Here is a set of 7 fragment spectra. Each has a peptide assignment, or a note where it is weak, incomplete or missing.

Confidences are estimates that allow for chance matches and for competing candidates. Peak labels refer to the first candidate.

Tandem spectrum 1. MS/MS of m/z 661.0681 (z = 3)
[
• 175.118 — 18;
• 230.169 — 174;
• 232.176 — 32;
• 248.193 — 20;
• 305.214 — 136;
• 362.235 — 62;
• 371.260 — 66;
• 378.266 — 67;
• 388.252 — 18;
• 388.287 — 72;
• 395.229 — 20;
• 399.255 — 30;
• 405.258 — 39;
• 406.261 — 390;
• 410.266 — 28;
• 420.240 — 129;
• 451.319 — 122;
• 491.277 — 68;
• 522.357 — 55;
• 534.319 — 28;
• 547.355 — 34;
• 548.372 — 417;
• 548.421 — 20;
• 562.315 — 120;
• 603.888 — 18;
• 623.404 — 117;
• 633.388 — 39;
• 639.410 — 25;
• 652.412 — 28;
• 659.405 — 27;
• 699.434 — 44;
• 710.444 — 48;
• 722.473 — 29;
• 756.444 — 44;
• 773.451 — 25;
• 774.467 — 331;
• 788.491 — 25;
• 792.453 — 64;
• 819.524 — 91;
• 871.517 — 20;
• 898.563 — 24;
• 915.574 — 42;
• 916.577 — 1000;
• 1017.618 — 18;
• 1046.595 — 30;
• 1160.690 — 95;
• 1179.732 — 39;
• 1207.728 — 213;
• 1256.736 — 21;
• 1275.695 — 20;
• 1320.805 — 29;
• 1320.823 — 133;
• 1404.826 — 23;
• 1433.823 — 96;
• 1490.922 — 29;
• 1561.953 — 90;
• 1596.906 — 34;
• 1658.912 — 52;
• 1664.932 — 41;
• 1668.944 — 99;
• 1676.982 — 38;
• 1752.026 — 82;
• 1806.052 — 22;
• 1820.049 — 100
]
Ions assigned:
- 451.319: y1
- 548.372: y2
- 774.467: y4
- 603.888: y5++
- 1320.805: y7
- 710.444: y8++
- 1490.922: y9
- 1561.953: y10
- 420.240: b1
- 491.277: b2
- 562.315: b3
- 1207.728: b7
- 1433.823: b9
- 659.405: y3-H2O
- 534.319: a3
- 1179.732: a7
- 547.355: GGK(+304.21) internal
- 305.214: intact tag
Candidate: (+304.21)-DAAVGGK(+304.21)PEPK(+304.21)
ID confidence: 0.99
Also possible: none

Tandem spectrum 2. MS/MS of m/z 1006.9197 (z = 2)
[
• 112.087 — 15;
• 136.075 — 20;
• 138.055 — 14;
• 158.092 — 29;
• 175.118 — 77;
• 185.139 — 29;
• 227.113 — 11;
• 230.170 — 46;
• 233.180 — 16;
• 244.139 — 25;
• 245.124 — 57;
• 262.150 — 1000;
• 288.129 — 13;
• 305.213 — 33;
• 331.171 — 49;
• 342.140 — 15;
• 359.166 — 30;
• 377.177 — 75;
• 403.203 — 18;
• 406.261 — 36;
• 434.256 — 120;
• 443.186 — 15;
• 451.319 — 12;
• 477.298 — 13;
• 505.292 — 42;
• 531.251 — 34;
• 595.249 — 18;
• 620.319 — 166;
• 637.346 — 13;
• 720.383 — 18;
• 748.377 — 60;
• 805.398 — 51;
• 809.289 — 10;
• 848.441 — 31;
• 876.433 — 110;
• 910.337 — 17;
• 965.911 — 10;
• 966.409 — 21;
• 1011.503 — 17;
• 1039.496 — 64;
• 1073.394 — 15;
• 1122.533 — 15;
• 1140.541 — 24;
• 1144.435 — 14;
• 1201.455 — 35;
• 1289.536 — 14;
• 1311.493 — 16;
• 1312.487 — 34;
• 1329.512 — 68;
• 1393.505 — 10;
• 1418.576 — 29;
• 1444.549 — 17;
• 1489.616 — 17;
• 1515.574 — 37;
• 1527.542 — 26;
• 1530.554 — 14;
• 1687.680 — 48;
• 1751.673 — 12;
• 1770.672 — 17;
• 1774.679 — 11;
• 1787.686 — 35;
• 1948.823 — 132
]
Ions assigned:
- 175.118: y1
- 262.150: y2
- 377.177: y3
- 595.249: y5
- 1393.505: y12
- 434.256: b1
- 505.292: b2
- 620.319: b3
- 748.377: b4
- 805.398: b5
- 876.433: b6
- 1039.496: b7
- 1140.541: b8
- 1289.536: b9
- 1418.576: b10
- 1489.616: b11
- 1751.673: b13
- 158.092: y1-NH3
- 244.139: y2-H2O
- 245.124: y2-NH3
- 359.166: y3-H2O
- 531.251: y5-CH4SO
- 809.289: y7-CH4SO
- 910.337: y8-CH4SO
- 1073.394: y9-CH4SO
- 1144.435: y10-CH4SO
- 1201.455: y11-CH4SO
- 1329.512: y12-CH4SO
- 1444.549: y13-CH4SO
- 1515.574: y14-CH4SO
- 1122.533: b8-H2O
- 1687.680: b13-CH4SO
- 406.261: a1
- 477.298: a2
- 720.383: a4
- 848.441: a6
- 1011.503: a7
- 112.087: imm. R-NH3
- 136.075: imm. Y
- 305.213: intact tag
Candidate: [+304.2071]-EADQGAYTC[+45.9877]EAM[+15.9949]N[+0.9840]SR
ID confidence: 0.90
Also possible: none

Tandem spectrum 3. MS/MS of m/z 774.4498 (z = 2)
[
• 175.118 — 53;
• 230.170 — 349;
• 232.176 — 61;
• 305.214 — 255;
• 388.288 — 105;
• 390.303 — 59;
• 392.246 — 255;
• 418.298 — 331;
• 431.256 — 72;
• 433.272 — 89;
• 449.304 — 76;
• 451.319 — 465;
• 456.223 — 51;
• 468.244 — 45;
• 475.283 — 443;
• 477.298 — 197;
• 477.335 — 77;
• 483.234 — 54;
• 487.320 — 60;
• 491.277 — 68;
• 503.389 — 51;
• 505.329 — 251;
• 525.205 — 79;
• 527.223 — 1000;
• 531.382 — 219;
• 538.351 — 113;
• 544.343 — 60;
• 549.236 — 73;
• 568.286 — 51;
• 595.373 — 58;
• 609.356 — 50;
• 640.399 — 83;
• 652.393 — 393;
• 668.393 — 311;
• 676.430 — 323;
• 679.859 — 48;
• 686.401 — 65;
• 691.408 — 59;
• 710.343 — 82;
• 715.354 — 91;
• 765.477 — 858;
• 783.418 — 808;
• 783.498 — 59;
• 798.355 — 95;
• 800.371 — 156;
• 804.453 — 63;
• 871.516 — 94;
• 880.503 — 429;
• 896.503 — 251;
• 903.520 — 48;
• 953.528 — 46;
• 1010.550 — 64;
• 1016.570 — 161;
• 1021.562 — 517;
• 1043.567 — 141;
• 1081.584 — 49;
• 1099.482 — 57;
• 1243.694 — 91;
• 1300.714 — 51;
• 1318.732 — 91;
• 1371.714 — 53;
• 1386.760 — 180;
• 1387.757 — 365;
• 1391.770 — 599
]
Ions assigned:
- 451.319: y1
- 538.351: y2
- 595.373: y3
- 652.393: y4
- 765.477: y5
- 880.503: y6
- 1043.567: y7
- 392.246: b1
- 505.329: b2
- 668.393: b3
- 783.418: b4
- 896.503: b5
- 953.528: b6
- 1010.550: b7
- 487.320: b2-H2O
- 477.335: a2
- 640.399: a3
- 305.214: intact tag
Candidate: (+304.21)-SLYN(+0.98)LGGSK(+304.21)
ID confidence: 0.99
Also possible: none

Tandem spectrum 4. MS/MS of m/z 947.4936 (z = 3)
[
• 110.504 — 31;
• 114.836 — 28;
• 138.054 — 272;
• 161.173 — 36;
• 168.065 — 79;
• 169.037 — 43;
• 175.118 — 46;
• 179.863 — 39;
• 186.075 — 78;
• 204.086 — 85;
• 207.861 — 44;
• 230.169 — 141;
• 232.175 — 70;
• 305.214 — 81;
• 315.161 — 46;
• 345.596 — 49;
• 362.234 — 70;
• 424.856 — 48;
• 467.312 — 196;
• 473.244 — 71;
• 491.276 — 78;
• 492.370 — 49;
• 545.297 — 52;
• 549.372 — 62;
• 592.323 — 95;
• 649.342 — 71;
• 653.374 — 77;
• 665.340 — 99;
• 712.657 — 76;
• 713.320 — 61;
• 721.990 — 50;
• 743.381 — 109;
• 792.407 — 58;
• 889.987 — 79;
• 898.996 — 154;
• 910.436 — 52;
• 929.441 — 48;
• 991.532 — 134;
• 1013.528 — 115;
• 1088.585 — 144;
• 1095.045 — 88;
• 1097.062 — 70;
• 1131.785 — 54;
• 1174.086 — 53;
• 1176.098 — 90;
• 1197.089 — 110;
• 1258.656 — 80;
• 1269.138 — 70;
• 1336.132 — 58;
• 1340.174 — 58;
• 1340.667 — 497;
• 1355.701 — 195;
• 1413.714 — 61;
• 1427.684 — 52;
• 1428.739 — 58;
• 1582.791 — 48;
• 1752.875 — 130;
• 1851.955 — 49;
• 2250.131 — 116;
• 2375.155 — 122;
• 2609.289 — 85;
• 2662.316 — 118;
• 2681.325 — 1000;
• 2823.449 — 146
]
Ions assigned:
- 991.532: y7
- 1088.585: y8
- 1258.656: y10
- 1355.701: y11
- 362.234: b1
- 491.276: b2
- 592.323: b3
- 649.342: b4
- 665.340: b11++
- 1428.739: b12
- 743.381: b13++
- 1752.875: b16
- 1013.528: b8-NH3
- 305.214: intact tag
Candidate: (+304.21)-GETGPAGRP(+15.99)GEVGPP(+15.99)GPP(+15.99)GP(+15.99)AGEK(+304.21)
ID confidence: 0.40
Also possible: none

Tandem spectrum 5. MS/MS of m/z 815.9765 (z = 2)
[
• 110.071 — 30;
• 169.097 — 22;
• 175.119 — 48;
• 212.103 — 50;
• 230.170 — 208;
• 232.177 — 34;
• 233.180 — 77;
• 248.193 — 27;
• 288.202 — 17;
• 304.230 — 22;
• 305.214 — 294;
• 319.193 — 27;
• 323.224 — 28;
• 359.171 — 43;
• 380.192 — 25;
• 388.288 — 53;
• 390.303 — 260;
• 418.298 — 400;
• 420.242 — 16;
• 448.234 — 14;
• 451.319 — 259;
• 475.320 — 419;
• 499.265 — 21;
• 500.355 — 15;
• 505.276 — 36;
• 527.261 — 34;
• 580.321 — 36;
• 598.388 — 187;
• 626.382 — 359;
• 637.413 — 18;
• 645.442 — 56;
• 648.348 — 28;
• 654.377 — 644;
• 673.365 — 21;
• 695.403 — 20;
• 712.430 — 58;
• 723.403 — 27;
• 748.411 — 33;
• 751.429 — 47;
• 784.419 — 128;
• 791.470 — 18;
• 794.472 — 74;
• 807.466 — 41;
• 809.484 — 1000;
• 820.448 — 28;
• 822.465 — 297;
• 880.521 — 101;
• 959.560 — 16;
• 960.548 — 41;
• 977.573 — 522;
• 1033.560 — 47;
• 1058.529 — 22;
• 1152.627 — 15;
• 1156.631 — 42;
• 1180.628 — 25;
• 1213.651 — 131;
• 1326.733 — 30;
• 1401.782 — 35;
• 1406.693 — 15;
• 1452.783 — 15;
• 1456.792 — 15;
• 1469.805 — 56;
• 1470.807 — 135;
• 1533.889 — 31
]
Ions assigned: none
Candidate: unknown

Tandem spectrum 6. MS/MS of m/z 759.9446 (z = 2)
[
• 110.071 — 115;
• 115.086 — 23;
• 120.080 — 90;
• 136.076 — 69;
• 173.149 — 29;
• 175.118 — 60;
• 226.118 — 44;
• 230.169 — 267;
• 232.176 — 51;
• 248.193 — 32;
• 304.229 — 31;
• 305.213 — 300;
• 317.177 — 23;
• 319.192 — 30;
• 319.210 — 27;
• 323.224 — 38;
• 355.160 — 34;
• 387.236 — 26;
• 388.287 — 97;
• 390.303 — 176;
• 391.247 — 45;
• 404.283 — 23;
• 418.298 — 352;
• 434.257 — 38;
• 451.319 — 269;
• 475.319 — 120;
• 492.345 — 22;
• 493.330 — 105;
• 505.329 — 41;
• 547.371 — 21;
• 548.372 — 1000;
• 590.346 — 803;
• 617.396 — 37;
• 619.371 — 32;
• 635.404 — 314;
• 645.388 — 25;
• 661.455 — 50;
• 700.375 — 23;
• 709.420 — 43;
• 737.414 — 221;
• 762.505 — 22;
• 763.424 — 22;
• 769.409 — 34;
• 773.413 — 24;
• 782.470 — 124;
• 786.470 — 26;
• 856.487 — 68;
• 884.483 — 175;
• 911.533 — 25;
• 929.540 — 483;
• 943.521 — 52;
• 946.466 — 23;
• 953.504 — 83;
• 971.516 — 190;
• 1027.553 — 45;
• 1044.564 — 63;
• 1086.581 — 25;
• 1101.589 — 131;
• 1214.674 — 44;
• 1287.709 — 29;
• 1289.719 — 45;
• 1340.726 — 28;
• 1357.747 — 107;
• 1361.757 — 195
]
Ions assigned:
- 451.319: y1
- 548.372: y2
- 635.404: y3
- 782.470: y4
- 929.540: y5
- 1044.564: y6
- 1101.589: y7
- 418.298: b1
- 475.319: b2
- 590.346: b3
- 737.414: b4
- 884.483: b5
- 971.516: b6
- 617.396: y3-H2O
- 911.533: y5-H2O
- 953.504: b6-H2O
- 390.303: a1
- 709.420: a4
- 856.487: a5
- 943.521: a6
- 120.080: imm. F
- 305.213: intact tag
Candidate: (+304.21)-LGN(+0.98)FFSPK(+304.21)
ID confidence: 0.99
Also possible: none

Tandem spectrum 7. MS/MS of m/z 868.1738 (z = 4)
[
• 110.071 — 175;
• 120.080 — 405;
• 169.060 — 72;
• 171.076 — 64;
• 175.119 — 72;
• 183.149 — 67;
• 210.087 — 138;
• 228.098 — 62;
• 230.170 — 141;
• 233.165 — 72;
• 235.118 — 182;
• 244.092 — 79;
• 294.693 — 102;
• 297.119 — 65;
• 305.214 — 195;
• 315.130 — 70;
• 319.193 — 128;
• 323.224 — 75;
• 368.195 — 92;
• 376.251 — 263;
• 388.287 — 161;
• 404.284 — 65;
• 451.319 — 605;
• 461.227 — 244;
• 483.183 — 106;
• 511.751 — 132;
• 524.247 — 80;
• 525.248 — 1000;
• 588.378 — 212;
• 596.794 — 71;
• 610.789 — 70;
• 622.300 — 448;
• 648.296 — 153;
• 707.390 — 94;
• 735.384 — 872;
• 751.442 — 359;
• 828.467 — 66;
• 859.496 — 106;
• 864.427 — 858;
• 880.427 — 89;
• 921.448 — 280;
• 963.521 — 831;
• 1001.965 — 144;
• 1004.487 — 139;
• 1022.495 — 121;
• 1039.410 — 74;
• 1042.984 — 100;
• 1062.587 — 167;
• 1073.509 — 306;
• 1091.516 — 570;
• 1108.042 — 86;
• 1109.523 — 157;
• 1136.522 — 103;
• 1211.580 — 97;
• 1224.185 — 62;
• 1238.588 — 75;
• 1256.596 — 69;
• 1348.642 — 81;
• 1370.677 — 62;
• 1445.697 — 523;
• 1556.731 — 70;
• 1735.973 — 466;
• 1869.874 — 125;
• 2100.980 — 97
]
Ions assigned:
- 451.319: y1
- 588.378: y2
- 294.693: y2++
- 751.442: y3
- 963.521: y5
- 1062.587: y6
- 1211.580: y7
- 1348.642: y8
- 1445.697: y9
- 2100.980: y15
- 376.251: b1
- 525.248: b2
- 622.300: b3
- 735.384: b4
- 864.427: b5
- 921.448: b6
- 1022.495: b7
- 1109.523: b8
- 1256.596: b9
- 1556.731: y10-NH3
- 1869.874: y13-NH3
- 1004.487: b7-H2O
- 1091.516: b8-H2O
- 1238.588: b9-H2O
- 707.390: a4
- 235.118: PH internal
- 244.092: DQ internal
- 315.130: DQA internal
- 483.183: PHC[+45.9877]V internal
- 110.071: imm. H
- 120.080: imm. F
- 305.214: intact tag
Candidate: [+304.2071]-AC[+45.9877]PLEGTSFIVDQANQPHC[+45.9877]VPDYHK[+304.2071]
ID confidence: 0.90
Also possible: none

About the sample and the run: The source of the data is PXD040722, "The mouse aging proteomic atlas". The material is from Mus musculus. The peptides come from proteins digested with trypsin. Recorded on Orbitrap Fusion Lumos.